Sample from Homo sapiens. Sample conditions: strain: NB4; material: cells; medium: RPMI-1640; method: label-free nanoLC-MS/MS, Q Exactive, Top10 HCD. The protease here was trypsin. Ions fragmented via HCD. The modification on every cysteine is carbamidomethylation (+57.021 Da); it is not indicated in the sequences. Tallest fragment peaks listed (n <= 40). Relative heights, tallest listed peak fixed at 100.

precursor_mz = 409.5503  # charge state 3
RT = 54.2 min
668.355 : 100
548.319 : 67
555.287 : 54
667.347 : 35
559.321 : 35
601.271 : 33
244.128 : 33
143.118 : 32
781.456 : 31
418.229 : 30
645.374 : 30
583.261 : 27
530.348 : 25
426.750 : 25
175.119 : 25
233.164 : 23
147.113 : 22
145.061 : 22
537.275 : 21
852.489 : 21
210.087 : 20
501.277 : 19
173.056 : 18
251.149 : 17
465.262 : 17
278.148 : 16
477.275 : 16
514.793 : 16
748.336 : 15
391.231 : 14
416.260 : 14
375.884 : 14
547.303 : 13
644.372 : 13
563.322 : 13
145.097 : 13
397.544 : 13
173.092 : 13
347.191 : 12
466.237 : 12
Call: N(deam)GTTALIHAAEK (prob. 99%)
Chemical formula: C52H87N15O19
Calculated mass: 1225.6303 Da
Share of listed intensity explained: 32%
Marked peaks: 555.29 is y5, 781.46 is y7, 418.23 is y4, 426.75 is y8²⁺, 147.11 is y1, 145.06 is a2, 537.28 is y5-H2O, 852.49 is y8, 173.06 is b2, 278.15 is y5²⁺, 477.28 is y9²⁺, 391.23 is y7²⁺, 547.30 is y11-H2O²⁺, 347.19 is y3